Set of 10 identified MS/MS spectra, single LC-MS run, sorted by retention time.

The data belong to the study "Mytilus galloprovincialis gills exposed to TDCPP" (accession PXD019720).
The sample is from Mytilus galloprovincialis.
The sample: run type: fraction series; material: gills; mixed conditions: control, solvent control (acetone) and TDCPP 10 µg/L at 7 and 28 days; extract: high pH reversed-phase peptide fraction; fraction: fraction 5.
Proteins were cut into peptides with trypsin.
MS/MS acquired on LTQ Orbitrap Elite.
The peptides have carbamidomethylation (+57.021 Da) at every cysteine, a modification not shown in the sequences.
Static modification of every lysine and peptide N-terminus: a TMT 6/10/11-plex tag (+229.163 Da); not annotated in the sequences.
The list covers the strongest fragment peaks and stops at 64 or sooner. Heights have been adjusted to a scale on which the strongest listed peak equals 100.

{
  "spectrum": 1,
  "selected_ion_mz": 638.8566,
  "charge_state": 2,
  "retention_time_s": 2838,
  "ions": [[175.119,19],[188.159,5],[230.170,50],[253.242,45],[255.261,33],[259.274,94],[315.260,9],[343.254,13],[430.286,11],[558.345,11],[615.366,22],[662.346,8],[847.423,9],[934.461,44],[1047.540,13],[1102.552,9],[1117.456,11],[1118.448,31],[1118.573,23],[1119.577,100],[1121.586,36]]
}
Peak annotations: 175.119 = y1; 662.346 = y6; 847.423 = y8; 934.461 = y9; 343.254 = b1; 430.286 = b2; 558.345 = b3; 615.366 = b4; 315.260 = a1; 230.170 = whole tag
Candidate: LSQGPTTSTR 99%
Modifications: only the fixed ones; Chemical formula: C50[13C]4H94N15[15N]O19

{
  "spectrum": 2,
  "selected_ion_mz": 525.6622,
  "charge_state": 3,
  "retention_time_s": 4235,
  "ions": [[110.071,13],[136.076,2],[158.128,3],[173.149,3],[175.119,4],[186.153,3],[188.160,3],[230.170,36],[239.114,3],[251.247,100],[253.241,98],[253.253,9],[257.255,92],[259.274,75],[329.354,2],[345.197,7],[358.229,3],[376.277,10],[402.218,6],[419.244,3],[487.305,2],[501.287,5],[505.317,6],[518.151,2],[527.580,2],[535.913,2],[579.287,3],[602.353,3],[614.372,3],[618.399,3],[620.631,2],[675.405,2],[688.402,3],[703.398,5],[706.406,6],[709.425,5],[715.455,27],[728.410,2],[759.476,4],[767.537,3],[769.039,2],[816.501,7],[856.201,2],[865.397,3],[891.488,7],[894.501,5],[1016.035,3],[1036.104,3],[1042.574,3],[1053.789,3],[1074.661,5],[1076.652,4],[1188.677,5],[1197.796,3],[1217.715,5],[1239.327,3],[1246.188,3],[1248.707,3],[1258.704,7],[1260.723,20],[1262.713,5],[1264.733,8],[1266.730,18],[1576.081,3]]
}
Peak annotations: 376.277 = y1; 505.317 = y2; 618.399 = y3; 715.455 = y4; 358.229 = y4²⁺; 816.501 = y5; 345.197 = b1; 402.218 = b2; 759.476 = b3; 487.305 = y2-H2O; 230.170 = whole tag
Candidate: DGKTPIEK 90%
Modifications: only the fixed ones; Chemical formula: C62[13C]12H126N13[15N]3O20

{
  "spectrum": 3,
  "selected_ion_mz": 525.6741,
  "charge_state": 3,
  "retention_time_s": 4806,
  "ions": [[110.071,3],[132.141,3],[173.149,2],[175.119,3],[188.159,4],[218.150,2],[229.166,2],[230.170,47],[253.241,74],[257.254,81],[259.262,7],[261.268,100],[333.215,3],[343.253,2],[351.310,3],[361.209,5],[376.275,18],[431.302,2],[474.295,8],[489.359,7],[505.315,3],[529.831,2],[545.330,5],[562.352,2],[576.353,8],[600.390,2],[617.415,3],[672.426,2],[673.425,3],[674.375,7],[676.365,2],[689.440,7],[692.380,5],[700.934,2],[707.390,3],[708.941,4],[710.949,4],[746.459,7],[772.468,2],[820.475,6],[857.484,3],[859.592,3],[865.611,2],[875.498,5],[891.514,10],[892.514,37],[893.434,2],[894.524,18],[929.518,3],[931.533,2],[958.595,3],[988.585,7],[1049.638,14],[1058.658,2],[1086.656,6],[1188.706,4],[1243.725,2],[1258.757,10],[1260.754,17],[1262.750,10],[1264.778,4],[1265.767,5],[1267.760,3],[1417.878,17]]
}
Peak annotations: 376.275 = y1; 489.359 = y2; 617.415 = y3; 746.459 = y4; 875.498 = y5; 988.585 = y6; 958.595 = b4; 1086.656 = b5; 600.390 = y3-NH3; 857.484 = y5-H2O; 1058.658 = a5; 230.170 = whole tag
Candidate: KLEEQLK 85% or something else 15%
Modifications: only the fixed ones; Chemical formula: C63[13C]12H130N13[15N]3O19

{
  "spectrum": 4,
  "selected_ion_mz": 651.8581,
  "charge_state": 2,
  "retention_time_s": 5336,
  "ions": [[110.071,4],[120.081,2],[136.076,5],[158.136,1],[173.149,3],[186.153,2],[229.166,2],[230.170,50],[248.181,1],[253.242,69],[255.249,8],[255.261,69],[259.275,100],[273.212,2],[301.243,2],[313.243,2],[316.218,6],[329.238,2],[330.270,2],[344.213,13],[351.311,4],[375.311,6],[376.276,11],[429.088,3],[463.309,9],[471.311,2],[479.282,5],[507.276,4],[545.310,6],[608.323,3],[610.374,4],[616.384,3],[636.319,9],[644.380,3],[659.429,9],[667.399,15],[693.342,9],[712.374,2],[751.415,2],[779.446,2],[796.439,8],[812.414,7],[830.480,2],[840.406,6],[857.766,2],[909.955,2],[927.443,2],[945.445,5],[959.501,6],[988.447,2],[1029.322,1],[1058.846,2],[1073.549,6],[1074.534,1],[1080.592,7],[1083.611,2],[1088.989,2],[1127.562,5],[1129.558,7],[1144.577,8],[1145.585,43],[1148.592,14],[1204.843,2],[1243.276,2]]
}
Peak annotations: 376.276 = y1; 463.309 = y2; 610.374 = y3; 667.399 = y4; 796.439 = y5; 959.501 = y6; 344.213 = b1; 507.276 = b2; 636.319 = b3; 693.342 = b4; 840.406 = b5; 927.443 = b6; 316.218 = a1; 479.282 = a2; 608.323 = a3; 812.414 = a5; 120.081 = imm F; 136.076 = imm Y; 230.170 = whole tag
Candidate: NYEGFSK 99%
Modifications: only the fixed ones; Chemical formula: C54[13C]8H93N11[15N]2O17

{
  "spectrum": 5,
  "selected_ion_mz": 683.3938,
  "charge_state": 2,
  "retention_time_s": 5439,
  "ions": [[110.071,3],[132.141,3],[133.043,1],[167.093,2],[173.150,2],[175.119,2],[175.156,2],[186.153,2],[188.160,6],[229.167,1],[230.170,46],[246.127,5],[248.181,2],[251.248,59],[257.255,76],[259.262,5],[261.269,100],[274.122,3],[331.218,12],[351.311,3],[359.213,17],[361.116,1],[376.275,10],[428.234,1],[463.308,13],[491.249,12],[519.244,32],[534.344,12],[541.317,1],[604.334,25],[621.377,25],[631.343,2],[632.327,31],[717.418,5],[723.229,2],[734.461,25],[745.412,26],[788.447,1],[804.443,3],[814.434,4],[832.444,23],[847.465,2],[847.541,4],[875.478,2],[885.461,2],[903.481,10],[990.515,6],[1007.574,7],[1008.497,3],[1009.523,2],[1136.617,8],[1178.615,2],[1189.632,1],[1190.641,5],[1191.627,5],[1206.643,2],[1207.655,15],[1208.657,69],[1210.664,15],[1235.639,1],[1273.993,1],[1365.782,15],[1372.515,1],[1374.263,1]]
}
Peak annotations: 376.275 = y1; 463.308 = y2; 534.344 = y3; 621.377 = y4; 734.461 = y5; 847.541 = y6; 1007.574 = y7; 359.213 = b1; 519.244 = b2; 632.327 = b3; 745.412 = b4; 832.444 = b5; 903.481 = b6; 990.515 = b7; 814.434 = b5-H2O; 331.218 = a1; 491.249 = a2; 604.334 = a3; 717.418 = a4; 804.443 = a5; 1365.782 = precursor; 133.043 = imm C(cam); 230.170 = whole tag
Candidate: ECIISASK 99%
Modifications: only the fixed ones; Chemical formula: C53[13C]8H106N12[15N]2O18S

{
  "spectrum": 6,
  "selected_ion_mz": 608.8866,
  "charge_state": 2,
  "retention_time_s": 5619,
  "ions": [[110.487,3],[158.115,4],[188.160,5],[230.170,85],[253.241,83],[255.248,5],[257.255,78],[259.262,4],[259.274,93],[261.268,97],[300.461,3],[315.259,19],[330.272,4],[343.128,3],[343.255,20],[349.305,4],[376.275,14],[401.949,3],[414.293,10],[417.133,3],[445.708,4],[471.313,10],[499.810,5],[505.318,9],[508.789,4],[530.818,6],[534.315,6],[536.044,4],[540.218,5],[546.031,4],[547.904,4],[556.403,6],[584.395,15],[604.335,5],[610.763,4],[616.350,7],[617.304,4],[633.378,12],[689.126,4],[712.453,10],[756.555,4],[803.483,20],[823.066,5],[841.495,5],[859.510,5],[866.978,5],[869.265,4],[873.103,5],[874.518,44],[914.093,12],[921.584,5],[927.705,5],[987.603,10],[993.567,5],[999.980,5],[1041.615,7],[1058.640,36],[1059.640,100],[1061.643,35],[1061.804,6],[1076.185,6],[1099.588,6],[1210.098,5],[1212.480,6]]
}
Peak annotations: 376.275 = y1; 505.318 = y2; 633.378 = y3; 803.483 = y5; 874.518 = y6; 343.255 = b1; 414.293 = b2; 471.313 = b3; 584.395 = b4; 712.453 = b5; 841.495 = b6; 616.350 = y3-NH3; 315.259 = a1; 556.403 = a4; 230.170 = whole tag
Candidate: IAGLQEK 98%
Modifications: only the fixed ones; Chemical formula: C49[13C]8H99N11[15N]2O15

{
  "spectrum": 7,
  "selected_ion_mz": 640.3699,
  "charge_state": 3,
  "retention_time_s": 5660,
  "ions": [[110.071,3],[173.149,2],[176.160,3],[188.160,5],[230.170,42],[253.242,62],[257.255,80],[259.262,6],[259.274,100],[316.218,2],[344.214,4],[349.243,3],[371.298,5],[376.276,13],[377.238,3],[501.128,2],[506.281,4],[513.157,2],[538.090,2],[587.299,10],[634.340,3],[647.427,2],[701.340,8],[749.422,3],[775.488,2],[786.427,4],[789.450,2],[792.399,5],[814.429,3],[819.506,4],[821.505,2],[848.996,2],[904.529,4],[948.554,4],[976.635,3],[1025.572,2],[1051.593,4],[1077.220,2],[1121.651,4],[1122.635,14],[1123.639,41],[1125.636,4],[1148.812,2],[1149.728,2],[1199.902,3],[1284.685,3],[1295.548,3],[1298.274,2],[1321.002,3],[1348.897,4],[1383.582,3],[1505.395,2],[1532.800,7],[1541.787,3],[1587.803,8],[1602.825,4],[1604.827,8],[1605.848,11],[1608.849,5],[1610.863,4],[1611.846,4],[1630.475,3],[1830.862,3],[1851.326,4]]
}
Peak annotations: 376.276 = y1; 976.635 = y4; 344.214 = b1; 587.299 = b3; 701.340 = b4; 814.429 = b5; 316.218 = a1; 786.427 = a5; 230.170 = whole tag
Candidate: NQDNLEGWKK 90%
Modifications: only the fixed ones; Chemical formula: C77[13C]12H142N19[15N]3O24

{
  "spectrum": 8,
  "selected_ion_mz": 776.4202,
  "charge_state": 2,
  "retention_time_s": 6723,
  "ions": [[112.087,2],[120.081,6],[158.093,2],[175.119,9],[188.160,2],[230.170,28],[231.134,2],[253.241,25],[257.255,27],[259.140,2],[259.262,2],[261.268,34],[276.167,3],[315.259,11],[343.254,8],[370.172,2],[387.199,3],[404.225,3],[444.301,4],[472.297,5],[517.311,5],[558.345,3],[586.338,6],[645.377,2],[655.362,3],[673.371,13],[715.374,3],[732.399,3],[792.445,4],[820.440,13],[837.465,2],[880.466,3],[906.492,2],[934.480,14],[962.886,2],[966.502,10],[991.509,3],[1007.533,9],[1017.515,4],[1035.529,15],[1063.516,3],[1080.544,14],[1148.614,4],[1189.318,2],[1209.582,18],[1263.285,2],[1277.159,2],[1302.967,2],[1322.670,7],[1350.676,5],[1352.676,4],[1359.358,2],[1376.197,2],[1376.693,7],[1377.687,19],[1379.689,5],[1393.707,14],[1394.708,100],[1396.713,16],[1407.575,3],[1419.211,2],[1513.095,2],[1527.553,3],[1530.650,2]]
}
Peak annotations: 175.119 = y1; 276.167 = y2; 404.225 = y3; 517.311 = y4; 732.399 = y6; 966.502 = y8; 1080.544 = y9; 1209.582 = y10; 343.254 = b1; 472.297 = b2; 586.338 = b3; 673.371 = b4; 820.440 = b5; 934.480 = b6; 1035.529 = b7; 1148.614 = b8; 158.093 = y1-NH3; 259.140 = y2-NH3; 387.199 = y3-NH3; 715.374 = y6-NH3; 1063.516 = y9-NH3; 655.362 = b4-H2O; 1017.515 = b7-H2O; 315.259 = a1; 444.301 = a2; 558.345 = a3; 645.377 = a4; 792.445 = a5; 906.492 = a6; 1007.533 = a7; 112.087 = imm R-NH3; 120.081 = imm F; 230.170 = whole tag
Candidate: LENSFNTLQTR 99%
Modifications: only the fixed ones; Chemical formula: C64[13C]4H111N18[15N]O22

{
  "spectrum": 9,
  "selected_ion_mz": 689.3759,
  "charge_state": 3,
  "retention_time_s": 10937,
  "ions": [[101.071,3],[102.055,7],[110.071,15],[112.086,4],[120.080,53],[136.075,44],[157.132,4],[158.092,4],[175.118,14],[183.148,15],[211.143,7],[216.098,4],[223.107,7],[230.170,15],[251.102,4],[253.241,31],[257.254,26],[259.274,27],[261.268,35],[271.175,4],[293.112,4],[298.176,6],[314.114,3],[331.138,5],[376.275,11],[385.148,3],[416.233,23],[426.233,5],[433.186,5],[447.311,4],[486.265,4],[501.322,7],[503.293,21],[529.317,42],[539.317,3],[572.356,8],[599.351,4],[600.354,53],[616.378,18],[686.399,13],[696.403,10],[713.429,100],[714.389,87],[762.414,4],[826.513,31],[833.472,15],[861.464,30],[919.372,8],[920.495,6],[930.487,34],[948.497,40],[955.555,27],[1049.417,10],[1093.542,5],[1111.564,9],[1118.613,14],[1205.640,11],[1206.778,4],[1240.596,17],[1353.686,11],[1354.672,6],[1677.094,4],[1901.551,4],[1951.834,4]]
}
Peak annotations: 175.118 = y1; 503.293 = y4; 616.378 = y5; 713.429 = y6; 826.513 = y7; 955.555 = y8; 1118.613 = y9; 1205.640 = y10; 416.233 = b2; 529.317 = b3; 600.354 = b4; 714.389 = b5; 861.464 = b6; 948.497 = b7; 1111.564 = b8; 1240.596 = b9; 1353.686 = b10; 158.092 = y1-NH3; 271.175 = y2-NH3; 486.265 = y4-NH3; 599.351 = y5-NH3; 696.403 = y6-NH3; 930.487 = b7-H2O; 1093.542 = b8-H2O; 501.322 = a3; 572.356 = a4; 686.399 = a5; 833.472 = a6; 920.495 = a7; 183.148 = LP-CO internal; 211.143 = LP internal; 216.098 = SQ internal; 223.107 = SY-CO internal; 251.102 = SY internal; 293.112 = YE internal; 298.176 = PIS internal; 426.233 = PISQ internal; 539.317 = PISQI internal; 101.071 = imm Q; 102.055 = imm E; 112.086 = imm R-NH3; 120.080 = imm F; 136.075 = imm Y; 230.170 = whole tag
Candidate: GELANFSYELPISQIR 99%
Modifications: only the fixed ones; Chemical formula: C91[13C]4H149N22[15N]O28

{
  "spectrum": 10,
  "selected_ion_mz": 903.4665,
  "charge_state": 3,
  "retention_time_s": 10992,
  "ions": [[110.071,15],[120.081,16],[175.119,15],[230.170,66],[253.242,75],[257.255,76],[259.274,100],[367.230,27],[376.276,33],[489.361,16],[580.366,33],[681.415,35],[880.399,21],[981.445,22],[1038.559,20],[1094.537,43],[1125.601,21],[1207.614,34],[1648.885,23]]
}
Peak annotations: 376.276 = y1; 580.366 = y3; 681.415 = y4; 1038.559 = y7; 1125.601 = y8; 367.230 = b1; 880.399 = b6; 981.445 = b7; 1094.537 = b8; 1207.614 = b9; 110.071 = imm H; 120.081 = imm F; 230.170 = whole tag
Candidate: HPEGDDTLLQFTSDELTGFK 99%
Modifications: only the fixed ones; Chemical formula: C115[13C]8H188N26[15N]2O40